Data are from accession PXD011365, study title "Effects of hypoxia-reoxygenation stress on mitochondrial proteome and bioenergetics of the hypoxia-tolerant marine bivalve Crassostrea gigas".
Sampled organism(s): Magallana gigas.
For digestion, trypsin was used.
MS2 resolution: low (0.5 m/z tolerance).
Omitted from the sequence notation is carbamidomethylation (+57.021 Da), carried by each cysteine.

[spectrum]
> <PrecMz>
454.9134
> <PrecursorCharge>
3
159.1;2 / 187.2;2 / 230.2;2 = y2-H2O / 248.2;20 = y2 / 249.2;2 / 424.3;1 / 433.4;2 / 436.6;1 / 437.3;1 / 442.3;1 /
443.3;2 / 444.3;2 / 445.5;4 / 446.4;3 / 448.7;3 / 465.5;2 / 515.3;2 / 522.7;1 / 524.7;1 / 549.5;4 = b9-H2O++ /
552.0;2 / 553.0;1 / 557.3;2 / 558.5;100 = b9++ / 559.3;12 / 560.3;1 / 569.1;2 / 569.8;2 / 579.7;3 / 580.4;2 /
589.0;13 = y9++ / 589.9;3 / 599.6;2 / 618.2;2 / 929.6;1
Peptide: SVKELWEKDTK
Conf.: very strong
Modifications: none
Elemental formula: C61H99N15O20
Monoisotopic mass: 1361.7191 Da
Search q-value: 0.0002
Observed mass: 1361.718 Da
Order taken from the database: S1-V2, K3-D9, T10-K11